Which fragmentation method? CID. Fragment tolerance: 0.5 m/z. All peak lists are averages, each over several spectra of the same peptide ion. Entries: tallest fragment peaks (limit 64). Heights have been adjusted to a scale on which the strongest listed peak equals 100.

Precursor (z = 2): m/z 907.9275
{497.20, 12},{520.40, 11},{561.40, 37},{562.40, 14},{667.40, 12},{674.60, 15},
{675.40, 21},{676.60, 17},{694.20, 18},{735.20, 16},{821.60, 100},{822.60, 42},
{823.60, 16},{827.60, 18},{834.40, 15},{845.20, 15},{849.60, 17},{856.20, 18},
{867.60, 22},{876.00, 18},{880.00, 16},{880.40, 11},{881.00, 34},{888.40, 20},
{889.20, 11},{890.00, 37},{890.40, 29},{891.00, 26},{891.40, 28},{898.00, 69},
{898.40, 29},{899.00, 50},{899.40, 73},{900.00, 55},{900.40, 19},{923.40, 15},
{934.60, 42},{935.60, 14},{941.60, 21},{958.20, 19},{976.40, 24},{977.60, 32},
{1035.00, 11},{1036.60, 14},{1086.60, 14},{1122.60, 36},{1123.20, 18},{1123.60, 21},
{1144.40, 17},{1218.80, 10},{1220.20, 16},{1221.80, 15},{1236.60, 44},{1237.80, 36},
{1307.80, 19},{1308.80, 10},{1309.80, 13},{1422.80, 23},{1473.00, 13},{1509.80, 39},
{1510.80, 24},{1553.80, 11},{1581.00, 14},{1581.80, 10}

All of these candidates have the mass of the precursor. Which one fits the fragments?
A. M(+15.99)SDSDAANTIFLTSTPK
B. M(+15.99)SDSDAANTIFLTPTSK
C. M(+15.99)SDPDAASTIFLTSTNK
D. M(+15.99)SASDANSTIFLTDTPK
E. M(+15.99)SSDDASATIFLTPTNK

Chosen: D (M(+15.99)SASDANSTIFLTDTPK). Matched ions (b and y): 4 for A, 5 for B, 4 for C, 12 for D and 3 for E.

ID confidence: high
Fragment assignments: 561.40: y5, 674.60: y6, 821.60: y7, 934.60: y8, 1122.60: y10, 1236.60: y11, 1307.80: y12, 1422.80: y13, 1509.80: y14, 1581.00: y15, 834.40: y16²⁺, 675.40: b7-H2O, 976.40: b10-H2O, 1553.80: b15-H2O, 899.40: precursor-H2O²⁺, 562.40: y5 13C, 822.60: y7 13C, 935.60: y8 13C, 1308.80: y12 13C, 1510.80: y14 13C, 1581.80: y15 13C